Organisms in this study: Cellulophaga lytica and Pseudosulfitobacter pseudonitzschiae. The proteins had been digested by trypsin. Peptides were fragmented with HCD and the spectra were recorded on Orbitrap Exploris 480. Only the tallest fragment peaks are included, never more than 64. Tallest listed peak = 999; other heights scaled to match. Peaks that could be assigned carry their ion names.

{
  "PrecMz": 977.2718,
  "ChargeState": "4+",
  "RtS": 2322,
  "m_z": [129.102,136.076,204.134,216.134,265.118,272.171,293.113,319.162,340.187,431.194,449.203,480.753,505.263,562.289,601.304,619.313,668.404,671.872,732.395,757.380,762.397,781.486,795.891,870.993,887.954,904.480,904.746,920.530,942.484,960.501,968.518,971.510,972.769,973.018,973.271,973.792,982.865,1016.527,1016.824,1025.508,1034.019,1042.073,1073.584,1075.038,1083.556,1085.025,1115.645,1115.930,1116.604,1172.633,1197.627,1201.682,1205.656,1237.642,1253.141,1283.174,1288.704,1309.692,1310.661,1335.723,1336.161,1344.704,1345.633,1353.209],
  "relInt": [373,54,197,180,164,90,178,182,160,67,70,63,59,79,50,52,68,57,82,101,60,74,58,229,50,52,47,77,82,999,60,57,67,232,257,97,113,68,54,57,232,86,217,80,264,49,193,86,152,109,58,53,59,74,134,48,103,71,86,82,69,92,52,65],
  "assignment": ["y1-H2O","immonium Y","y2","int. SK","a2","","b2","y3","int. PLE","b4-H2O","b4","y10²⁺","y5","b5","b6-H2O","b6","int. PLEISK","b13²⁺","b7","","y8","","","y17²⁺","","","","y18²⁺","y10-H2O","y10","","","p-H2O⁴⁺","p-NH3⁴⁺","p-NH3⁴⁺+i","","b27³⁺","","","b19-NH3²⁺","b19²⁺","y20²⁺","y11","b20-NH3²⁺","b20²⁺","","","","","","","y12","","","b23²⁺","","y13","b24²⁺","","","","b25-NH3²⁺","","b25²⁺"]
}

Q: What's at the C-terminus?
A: Residue: lysine (K).

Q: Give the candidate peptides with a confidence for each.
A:
#1 EYVGLGIKPAKADGNYFQDVPLEISKLPTGSLSVN[Deamidated]GK, 0.98

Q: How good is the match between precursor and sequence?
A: Using the theoretical m/z of 977.2688, one obtains an error of +3.0 ppm.

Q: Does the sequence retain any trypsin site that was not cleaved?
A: 2 skipped, after K11 and K26.

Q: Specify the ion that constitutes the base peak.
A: The signal at m/z 960.501 corresponds to y10, namely the last 10 residues (PTGSLSVNGK), charge 1+.

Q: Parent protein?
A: Peptidase M28 (Celly_3141, F0RE03, Cellulophaga lytica), residues 79 to 115.